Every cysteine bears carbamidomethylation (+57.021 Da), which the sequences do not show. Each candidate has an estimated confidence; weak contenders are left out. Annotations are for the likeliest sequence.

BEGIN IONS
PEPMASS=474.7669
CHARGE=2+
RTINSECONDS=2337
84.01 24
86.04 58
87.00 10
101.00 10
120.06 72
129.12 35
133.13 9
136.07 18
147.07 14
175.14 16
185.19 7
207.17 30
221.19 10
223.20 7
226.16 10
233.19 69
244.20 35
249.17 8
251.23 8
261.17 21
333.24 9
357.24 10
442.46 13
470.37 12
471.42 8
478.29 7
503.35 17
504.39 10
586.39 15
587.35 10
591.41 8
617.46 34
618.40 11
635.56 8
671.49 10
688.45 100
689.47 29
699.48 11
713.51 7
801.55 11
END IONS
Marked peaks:
175.14 y1
333.24 y3
617.46 y6
688.45 y7
801.55 y8
261.17 b2
671.49 y7-NH3
699.48 b7-H2O
233.19 a2
503.35 y5 or b5
86.04 immonium L/I
618.40 y6 M+1
689.47 y7 M+1
Top candidate: FLANGLTGR
Chance of being right: 99%
Modifications: none; Elemental formula: C42H69N13O12; Calculated mass: 947.5189 Da; Precursor error: +0.4 ppm; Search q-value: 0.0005; Protein match: Integral membrane protein, DUF56 family protein, putative (TGME49_315930, A0A125YV30); Position in protein: 128-136; Species: Toxoplasma gondii; Neutral mass: 947.519 Da

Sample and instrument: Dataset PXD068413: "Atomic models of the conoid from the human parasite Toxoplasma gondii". Sample: Toxoplasma gondii. Digestion protease: trypsin. MS used: Orbitrap Eclipse. Fragment masses are of low resolution, good to about 0.5 m/z.